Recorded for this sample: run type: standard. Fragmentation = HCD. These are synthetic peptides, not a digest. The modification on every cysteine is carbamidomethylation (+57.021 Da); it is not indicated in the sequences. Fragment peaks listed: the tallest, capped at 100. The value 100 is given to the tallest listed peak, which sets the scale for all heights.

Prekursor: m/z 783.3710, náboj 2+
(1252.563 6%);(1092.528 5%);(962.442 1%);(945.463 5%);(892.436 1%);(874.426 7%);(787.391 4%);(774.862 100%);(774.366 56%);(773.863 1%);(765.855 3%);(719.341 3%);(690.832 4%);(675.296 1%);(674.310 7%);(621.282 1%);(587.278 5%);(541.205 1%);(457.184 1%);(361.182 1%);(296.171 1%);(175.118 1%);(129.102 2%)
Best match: QGKCFASLSPEGER
Confidence: 99%
Not ruled out: none close
Mods: only the fixed ones
Calculated mass: 1564.7304 Da
Measured neutral mass: 1564.727 Da
Order taken from the database: P10-E11, G12-E13
Fragment assignments:
175.118  y1+ +R
361.182  y3+ +GE
587.278  y5+ +PE
674.310  y6+ +S
787.391  y7+ +L
874.426  y8+ +S
945.463  y9+ +A
1092.528  y10+ +F
1252.563  y11+ +C
690.832  y12++ +K
719.341  y13++ +G
621.282  b5+
892.436  b8+ +ASL
296.171  b3-H2O+
457.184  b4-NH3+
675.296  b6-NH3+
962.442  b9-NH3+
774.366  prec-H2O++
774.862  prec-NH3++